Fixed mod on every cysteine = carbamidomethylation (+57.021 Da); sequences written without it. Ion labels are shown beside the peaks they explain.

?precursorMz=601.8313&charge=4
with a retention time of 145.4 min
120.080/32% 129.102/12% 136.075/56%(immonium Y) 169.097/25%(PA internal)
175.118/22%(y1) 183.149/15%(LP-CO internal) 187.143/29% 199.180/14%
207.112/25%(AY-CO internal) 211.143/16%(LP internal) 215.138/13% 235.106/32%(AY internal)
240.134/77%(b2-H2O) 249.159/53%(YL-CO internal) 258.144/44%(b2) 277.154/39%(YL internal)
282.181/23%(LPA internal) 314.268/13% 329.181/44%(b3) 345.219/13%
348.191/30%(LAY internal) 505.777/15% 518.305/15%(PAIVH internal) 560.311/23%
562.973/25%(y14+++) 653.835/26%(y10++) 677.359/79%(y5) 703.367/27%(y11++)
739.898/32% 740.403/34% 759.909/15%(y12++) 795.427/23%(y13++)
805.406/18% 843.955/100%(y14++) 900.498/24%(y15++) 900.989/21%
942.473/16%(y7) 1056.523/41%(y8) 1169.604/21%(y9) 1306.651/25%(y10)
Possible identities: {"[+43.0058]-TLAYLLPAIVHINHQPYLER": 0.99}
Modifications: carbamylation on the N-terminus | Monoisotopic mass: 2403.3063 Da | Error: -4.2 ppm | Explained intensity: 78% | Bond coverage: 13 of 19 | Protein's organism: Homo sapiens | Observed mass: 2403.296 Da | Order not fixed by the main ion series: T1-L2, Y4-L5, H14-Q15, P16-E19

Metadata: The sample was sourced from Homo sapiens. Recorded for this sample: run type: fraction series; strain: HEK293; material: cells; dose: 1 mg peptide; fraction: 04. Enzyme: trypsin. MS2 fragmentation method: HCD.